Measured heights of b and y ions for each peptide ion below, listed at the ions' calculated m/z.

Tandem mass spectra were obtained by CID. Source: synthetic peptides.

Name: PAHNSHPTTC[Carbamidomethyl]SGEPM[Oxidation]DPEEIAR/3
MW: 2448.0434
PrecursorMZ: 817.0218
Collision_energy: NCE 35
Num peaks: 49
246.156 2 y2
254.119 1 b5++
306.156 2 b3
357.693 2 y6++
359.240 5 y3
371.175 1 b7++
415.206 1 y7++
420.199 3 b4
472.223 4 b9++
488.283 4 y4
507.231 3 b5
537.250 100 y9++
552.238 7 b10++
595.754 5 b11++
601.772 3 y10++
617.325 5 y5
624.265 6 b12++
630.282 1 y11++
644.290 28 b6
688.786 60 b13++
714.378 62 y6
741.343 2 b7
753.814 49 y13++
810.830 1 b15++
829.405 8 y7
842.390 2 b8
854.861 1 y15++
868.344 48 b16++
903.388 37 y16++
943.438 1 b9
971.917 2 y17++
976.440 6 y8
981.391 3 b18++
1015.433 3 y18++
1072.455 7 y19++
1073.493 69 y9
1102.455 6 b20++
1103.469 8 b10
1137.973 4 b21++
1140.984 3 y20++
1176.503 1 y21++
1190.501 2 b11
1202.536 2 y10
1247.522 3 b12
1259.557 5 y11
1346.589 4 y12
1376.565 40 b13
1506.620 1 y13
1607.668 1 y14

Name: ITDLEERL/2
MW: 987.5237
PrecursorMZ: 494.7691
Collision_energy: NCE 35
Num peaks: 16
215.139 29 b2
288.203 5 y2
330.166 16 b3
330.190 16 y5++
387.703 2 y6++
417.246 21 y3
429.222 30 b7++
438.227 7 y7++
443.250 12 b4
546.288 39 y4
572.293 8 b5
659.372 18 y5
701.335 2 b6
774.399 100 y6
857.436 8 b7
875.447 20 y7

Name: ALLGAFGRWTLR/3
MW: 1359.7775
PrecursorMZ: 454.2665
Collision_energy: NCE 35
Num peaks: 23
175.119 1 y1
185.128 17 b2
288.169 1 y4++
288.203 1 y2
298.213 7 b3
355.234 1 b4
366.219 1 y5++
389.251 1 y3
393.735 4 b8++
394.730 4 y6++
426.271 3 b5
468.264 6 y7++
486.774 1 b9++
503.783 4 y8++
532.293 33 y9++
537.298 1 b10++
573.340 1 b6
575.330 2 y4
588.835 100 y10++
593.840 1 b11++
630.361 1 b7
645.378 2 y11++
786.462 1 b8

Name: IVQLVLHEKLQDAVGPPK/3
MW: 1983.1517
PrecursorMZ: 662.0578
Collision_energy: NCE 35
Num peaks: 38
213.160 2 b2
244.166 2 y2
249.158 1 y5++
341.218 12 y3
342.190 2 y7++
398.240 8 y4
402.261 1 b7++
406.219 1 y8++
454.302 4 b4
462.761 4 y9++
497.308 7 y5
526.809 6 y10++
553.371 7 b5
568.345 11 y6
587.371 8 b10++
591.330 26 y11++
651.401 8 b11++
666.455 1 b6
683.372 9 y7
708.914 7 b12++
716.401 23 y13++
744.433 4 b13++
765.936 25 y14++
793.967 4 b14++
803.514 5 b7
811.431 18 y8
822.478 55 y15++
871.004 5 b16++
886.507 100 y16++
919.530 3 b17++
924.515 7 y9
932.556 5 b8
936.041 6 y17++
1052.610 3 y10
1060.651 2 b9
1181.652 1 y11
1431.795 1 y13
1530.864 1 y14

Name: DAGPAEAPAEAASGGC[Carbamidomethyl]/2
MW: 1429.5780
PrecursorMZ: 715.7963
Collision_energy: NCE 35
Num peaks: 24
236.070 6 y2
244.093 1 b3
293.091 8 y3
341.146 1 b4
380.123 26 y4
412.183 5 b5
451.161 13 y5
522.198 26 y6
541.225 49 b6
612.262 73 b7
651.240 19 y7
709.315 2 b8
780.352 12 b9
819.330 100 y9
890.367 82 y10
909.395 34 b10
980.432 20 b11
1019.410 7 y11
1051.469 53 b12
1138.501 21 b13
1187.500 1 y13
1195.523 9 b14
1252.544 14 b15
1315.558 1 y15

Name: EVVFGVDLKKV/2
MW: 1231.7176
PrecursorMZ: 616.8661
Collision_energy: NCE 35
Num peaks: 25
229.118 34 b2
246.181 32 y2
328.187 25 b3
351.231 1 y6++
374.276 14 y3
379.742 4 y7++
453.276 43 y8++
475.255 9 b4
487.360 41 y4
494.279 2 b9++
502.811 82 y9++
532.277 11 b5
552.345 25 y10++
558.327 36 b10++
602.387 39 y5
631.345 10 b6
701.456 17 y6
746.372 15 b7
758.477 96 y7
859.456 13 b8
905.545 100 y8
987.551 11 b9
1004.614 43 y9
1103.682 1 y10
1115.646 3 b10

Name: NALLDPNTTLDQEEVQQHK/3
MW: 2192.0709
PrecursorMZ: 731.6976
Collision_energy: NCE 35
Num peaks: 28
270.648 1 y4++
284.172 1 y2
299.171 14 b3
412.230 5 y3
412.255 5 b4
449.225 1 y7++
513.254 1 y8++
527.282 3 b5
540.289 1 y4
624.335 1 b6
627.310 1 y10++
639.357 1 y5
677.833 1 y11++
768.400 1 y6
785.379 1 y13++
833.905 33 y14++
839.426 1 b8
891.419 58 y15++
897.442 1 y7
940.473 1 b9
947.961 100 y16++
1004.503 48 y17++
1025.501 1 y8
1040.021 1 y18++
1140.528 1 y9
1168.584 1 b11
1354.660 1 y11
1425.686 1 b13

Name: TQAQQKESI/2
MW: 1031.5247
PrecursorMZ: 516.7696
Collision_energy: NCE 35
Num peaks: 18
219.134 39 y2
230.114 53 b2
238.639 1 y4++
301.151 19 b3
343.185 4 b6++
348.177 5 y3
402.217 2 y7++
407.706 14 b7++
429.209 11 b4
451.222 73 b8++
476.271 19 y4
557.268 14 b5
604.330 22 y5
685.363 5 b6
732.389 13 y6
803.426 100 y7
814.405 61 b7
901.437 14 b8

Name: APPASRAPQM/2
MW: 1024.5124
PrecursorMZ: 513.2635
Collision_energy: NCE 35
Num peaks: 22
150.058 1 y1
169.097 14 b2
266.150 5 b3
278.117 2 y2
301.658 1 y5++
326.182 1 b7++
337.187 6 b4
345.174 1 y6++
375.170 16 y3
424.219 6 b5
429.219 61 y8++
438.738 42 b9++
446.207 8 y4
477.745 73 y9++
580.320 7 b6
602.308 5 y5
651.357 19 b7
689.340 9 y6
748.410 2 b8
760.377 9 y7
857.430 100 y8
876.469 2 b9

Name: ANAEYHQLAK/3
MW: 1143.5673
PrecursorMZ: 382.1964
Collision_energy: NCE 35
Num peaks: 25
147.113 2 y1
166.121 1 y3++
186.087 16 b2
218.150 1 y2
230.150 1 y4++
257.124 3 b3
298.679 11 y5++
331.234 1 y3
343.648 1 b6++
380.211 2 y6++
386.167 1 b4
407.678 1 b7++
444.732 11 y7++
459.293 8 y4
464.220 1 b8++
480.251 100 y8++
537.272 21 y9++
549.230 1 b5
596.352 3 y5
686.289 1 b6
759.415 1 y6
814.348 1 b7
888.457 1 y7
927.432 1 b8
959.495 1 y8

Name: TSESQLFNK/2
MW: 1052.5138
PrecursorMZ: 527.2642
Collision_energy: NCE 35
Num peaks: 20
147.113 1 y1
189.087 25 b2
261.156 37 y2
261.158 37 y4++
318.130 8 b3
325.187 1 y5++
368.703 2 y6++
405.162 9 b4
408.224 61 y3
433.224 8 y7++
476.740 16 y8++
521.308 25 y4
533.220 4 b5
646.304 26 b6
649.367 24 y5
736.399 85 y6
793.373 18 b7
865.441 100 y7
907.416 12 b8
952.473 8 y8

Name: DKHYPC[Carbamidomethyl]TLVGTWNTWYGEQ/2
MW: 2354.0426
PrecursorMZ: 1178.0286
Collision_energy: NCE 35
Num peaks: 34
333.140 1 y3
381.188 1 b3
496.204 15 y4
544.251 21 b4
586.282 1 b10++
641.304 2 b5
682.283 13 y5
783.331 7 y6
801.335 4 b6
837.391 3 b14++
897.374 8 y7
902.383 8 b7
930.430 17 b15++
1011.962 62 b16++
1015.467 25 b8
1040.473 13 b17++
1056.468 7 y17++
1083.453 13 y8
1104.994 100 b18++
1114.535 89 b9
1120.515 55 y18++
1184.501 1 y9
1241.522 21 y10
1272.604 20 b11
1340.591 13 y11
1453.675 5 y12
1458.683 22 b12
1554.722 3 y13
1572.726 16 b13
1673.774 12 b14
1714.753 1 y14
1811.806 29 y15
1859.853 18 b15
1974.869 5 y16